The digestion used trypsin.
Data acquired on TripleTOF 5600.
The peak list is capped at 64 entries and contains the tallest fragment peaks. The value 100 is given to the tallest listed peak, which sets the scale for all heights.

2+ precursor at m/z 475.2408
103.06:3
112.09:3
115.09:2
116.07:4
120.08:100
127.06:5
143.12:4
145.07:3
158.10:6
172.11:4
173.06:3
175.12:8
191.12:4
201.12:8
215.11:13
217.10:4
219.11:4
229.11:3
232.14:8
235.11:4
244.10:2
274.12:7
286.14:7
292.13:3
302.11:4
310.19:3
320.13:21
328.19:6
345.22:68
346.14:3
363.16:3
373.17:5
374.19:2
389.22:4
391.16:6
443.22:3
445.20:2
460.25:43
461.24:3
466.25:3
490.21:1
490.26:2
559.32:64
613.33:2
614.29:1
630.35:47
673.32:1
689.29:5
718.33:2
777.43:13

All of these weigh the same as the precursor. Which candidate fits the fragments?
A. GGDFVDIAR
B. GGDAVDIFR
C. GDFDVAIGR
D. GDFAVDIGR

D
Compare the matched b and y ions: 1 for A, 1 for B, 7 for C and 10 for D.

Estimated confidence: 0.99
Labelled peaks: 120.08 F immonium | 345.22 y3 | 559.32 y5 | 630.35 y6 | 460.25 y4 | 320.13 b3 | 777.43 y7 | 215.11 y2-NH3 | 232.14 y2 | 175.12 y1 | 286.14 AVD internal | 328.19 y3-NH3 | 391.16 b4 | 219.11 FA internal | 389.22 y7++ | 302.11 b3-H2O | 191.12 FA-CO internal | 292.13 a3 | 112.09 R-NH3 immonium | 443.22 y4-NH3 | 613.33 y6-NH3